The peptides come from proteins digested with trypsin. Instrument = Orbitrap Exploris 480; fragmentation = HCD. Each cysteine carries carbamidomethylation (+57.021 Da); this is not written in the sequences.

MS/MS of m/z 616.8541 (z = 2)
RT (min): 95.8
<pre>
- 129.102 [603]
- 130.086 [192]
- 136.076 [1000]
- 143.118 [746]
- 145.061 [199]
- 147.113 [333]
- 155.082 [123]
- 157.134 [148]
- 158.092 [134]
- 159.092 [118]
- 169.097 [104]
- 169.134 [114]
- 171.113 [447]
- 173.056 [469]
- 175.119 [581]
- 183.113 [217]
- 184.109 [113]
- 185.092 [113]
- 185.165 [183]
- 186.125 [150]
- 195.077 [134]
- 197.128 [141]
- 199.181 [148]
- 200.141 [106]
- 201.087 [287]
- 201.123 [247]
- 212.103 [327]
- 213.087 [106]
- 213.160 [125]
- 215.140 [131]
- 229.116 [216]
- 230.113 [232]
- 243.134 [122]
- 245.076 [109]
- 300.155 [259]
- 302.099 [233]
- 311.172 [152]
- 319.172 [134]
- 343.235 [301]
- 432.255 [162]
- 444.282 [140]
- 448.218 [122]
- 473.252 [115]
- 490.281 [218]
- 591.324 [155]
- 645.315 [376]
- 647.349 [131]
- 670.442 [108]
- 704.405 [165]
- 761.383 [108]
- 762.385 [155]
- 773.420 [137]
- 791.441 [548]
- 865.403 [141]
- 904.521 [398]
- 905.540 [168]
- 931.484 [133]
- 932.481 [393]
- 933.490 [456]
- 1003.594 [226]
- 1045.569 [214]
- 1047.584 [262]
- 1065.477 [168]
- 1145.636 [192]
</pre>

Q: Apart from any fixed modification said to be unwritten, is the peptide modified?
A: No, nothing to report.

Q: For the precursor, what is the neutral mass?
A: With 1.00728 as the proton mass, (m/z − 1.00728) × 2 = 1231.694 Da.

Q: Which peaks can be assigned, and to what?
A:
175.119,y1+ +R
490.281,y4+ +PAF
591.324,y5+ +T
704.405,y6+ +L
791.441,y7+ +S
904.521,y8+ +L
1003.594,y9+ +V
230.113,b2+ +QT
158.092,y1-NH3+
473.252,y4-NH3+
212.103,b2-H2O+
213.087,b2-NH3+
311.172,b3-H2O+

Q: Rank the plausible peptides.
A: QTVLSLTPAFR
How sure: high, 99%
Not ruled out: none
Likely interfering peptide: RQSMAAYGAEIILTPVK (3+, m/z 616.67): y1+ 147.113, y3+ 343.235, y4+ 444.282, b6+ 645.315, b8+ 865.403, b10+ 1065.477